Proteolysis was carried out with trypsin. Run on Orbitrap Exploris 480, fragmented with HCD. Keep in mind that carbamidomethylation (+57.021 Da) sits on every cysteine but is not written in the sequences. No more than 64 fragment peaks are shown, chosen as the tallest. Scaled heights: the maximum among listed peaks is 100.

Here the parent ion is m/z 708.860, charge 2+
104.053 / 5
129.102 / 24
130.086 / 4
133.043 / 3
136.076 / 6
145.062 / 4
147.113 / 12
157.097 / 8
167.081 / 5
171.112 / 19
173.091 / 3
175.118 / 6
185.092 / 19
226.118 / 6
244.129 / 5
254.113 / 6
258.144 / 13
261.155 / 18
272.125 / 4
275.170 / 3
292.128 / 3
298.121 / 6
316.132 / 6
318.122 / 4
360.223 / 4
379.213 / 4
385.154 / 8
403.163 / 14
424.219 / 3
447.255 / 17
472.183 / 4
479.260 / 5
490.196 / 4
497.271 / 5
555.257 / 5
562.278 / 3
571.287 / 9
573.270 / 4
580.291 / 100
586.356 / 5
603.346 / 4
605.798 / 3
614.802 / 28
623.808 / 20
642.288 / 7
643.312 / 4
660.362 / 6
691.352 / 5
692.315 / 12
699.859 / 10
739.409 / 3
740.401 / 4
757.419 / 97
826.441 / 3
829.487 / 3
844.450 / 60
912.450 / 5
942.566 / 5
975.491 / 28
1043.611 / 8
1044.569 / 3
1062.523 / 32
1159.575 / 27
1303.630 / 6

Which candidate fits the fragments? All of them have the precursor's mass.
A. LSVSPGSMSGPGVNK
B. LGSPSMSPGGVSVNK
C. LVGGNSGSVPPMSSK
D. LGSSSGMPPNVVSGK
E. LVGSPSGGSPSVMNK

B: LGSPSMSPGGVSVNK. Matched ions (b and y): 4 for A, 18 for B, 2 for C, 8 for D and 3 for E.

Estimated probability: 0.99
Ion assignments: 580.29 is y12(2+), 757.42 is y8, 844.45 is y9, 1062.52 is y11, 614.80 is y13-H2O(2+), 975.49 is y10, 1159.58 is y12, 129.10 is y1-H2O, 623.81 is y13(2+), 185.09 is int. SP, 171.11 is b2, 261.16 is y2, 447.26 is y4, 403.16 is int. SPSM, 258.14 is b3, 147.11 is y1, 699.86 is precursor-H2O(2+), 571.29 is y12-H2O(2+), 157.10 is int. GV, 642.29 is b7-H2O, 298.12 is int. PSM-H2O, 254.11 is int. SPS-H2O, 1303.63 is y14, 660.36 is y7, 316.13 is int. PSM, 555.26 is b6-H2O, 104.05 is imm M, 167.08 is int. SP-H2O, 497.27 is int. PGGVSV, 244.13 is y2-NH3, 360.22 is y3, 573.27 is b6, 643.31 is y14-H2O(2+), 272.13 is int. SPS, 130.09 is y1-NH3, 379.21 is y8(2+), 145.06 is int. GS, 603.35 is y6, 424.22 is b5-H2O, 826.44 is y9-H2O, 739.41 is y8-H2O